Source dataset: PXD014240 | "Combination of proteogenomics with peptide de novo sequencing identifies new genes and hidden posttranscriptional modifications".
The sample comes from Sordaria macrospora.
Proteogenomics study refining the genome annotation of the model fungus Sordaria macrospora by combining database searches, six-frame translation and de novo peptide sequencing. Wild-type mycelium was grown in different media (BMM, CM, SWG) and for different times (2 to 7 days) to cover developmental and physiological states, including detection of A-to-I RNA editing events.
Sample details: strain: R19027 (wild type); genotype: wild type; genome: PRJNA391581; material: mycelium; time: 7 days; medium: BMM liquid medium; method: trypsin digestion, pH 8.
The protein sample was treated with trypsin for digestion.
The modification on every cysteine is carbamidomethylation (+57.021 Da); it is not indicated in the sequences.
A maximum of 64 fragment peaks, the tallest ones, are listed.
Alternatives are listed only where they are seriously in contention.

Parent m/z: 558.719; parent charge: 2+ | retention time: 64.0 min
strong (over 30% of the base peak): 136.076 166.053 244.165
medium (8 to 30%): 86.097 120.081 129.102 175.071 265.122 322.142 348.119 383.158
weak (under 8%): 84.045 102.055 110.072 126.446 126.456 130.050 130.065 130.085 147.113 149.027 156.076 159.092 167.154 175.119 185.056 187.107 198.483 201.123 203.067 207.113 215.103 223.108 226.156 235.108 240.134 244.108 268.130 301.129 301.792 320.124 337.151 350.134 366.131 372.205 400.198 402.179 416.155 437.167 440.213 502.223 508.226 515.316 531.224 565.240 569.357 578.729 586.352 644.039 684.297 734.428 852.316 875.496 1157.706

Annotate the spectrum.
m/z 166.053: y1+ +M[Oxidation]
m/z 265.122: y2+ +V
m/z 322.142: y3+ +G
m/z 508.226: y4+ +W
m/z 565.240: y5+ +G
m/z 203.067: b2+ +DS
m/z 366.131: b3+ +Y
m/z 437.167: b4+ +A
m/z 852.316: b8+
m/z 102.055: y1-CH4SO+
m/z 201.123: y2-CH4SO+
m/z 185.056: b2-H2O+
m/z 348.119: b3-H2O+
m/z 175.071: a2+
m/z 207.113: internal YA-CO
m/z 235.108: internal YA
m/z 244.108: internal GW
m/z 301.129: internal GWG
m/z 350.134: internal YAD
m/z 400.198: internal GWGV
m/z 416.155: internal DGWG
m/z 136.076: Imm-Y
m/z 159.092: Imm-W

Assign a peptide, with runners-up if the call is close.
1. DSYADGWGVM[Oxidation] (confident, 99%)

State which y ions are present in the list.
y1, y2, y3, y4 and y5.

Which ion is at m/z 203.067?
m/z 203.067 is due to b2+, that is, the first 2 residues (DS), charge 1+.

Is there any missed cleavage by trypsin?
No.

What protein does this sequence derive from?
Enolase (SMACR_00379, A0A8S8ZQ61), residues 363 to 372.